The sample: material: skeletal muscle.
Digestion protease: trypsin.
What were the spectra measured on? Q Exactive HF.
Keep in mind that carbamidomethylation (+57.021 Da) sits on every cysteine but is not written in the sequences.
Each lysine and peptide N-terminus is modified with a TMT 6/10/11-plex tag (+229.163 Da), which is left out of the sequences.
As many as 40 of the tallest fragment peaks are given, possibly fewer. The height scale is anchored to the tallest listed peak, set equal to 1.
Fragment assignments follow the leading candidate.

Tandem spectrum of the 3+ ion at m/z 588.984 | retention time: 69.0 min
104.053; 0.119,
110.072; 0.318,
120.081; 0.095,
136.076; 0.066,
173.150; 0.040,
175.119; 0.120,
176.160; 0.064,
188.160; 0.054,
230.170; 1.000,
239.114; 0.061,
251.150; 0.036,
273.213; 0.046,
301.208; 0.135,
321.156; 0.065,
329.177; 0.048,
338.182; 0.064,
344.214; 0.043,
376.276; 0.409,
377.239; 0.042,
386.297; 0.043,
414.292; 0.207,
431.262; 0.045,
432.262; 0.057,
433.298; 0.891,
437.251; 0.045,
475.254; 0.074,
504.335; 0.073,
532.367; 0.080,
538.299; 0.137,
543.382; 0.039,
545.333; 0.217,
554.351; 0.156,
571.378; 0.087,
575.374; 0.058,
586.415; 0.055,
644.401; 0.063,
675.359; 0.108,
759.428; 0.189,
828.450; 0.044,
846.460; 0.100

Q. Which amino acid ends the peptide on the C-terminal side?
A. R, arginine.

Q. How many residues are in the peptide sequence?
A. It contains 13 residues.

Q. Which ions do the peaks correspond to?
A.
- y1, 175.119
- y2, 338.182
- y3, 437.251
- y4, 538.299
- y5, 675.359
- b1, 301.208
- b2, 414.292
- b3, 545.333
- b4, 644.401
- b5, 759.428
- b6, 846.460
- y2-NH3, 321.156
- y5-H2O^2, 329.177
- b6-H2O, 828.450
- a1, 273.213
- a2, 386.297
- immonium M, 104.053
- immonium H, 110.072
- immonium Y, 136.076
- whole tag, 230.170

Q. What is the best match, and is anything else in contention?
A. AIMVDSMLHTVYR (99%)

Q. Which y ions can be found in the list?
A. y1, y2, y3, y4 and y5.

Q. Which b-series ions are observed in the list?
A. b1, b2, b3, b4, b5 and b6.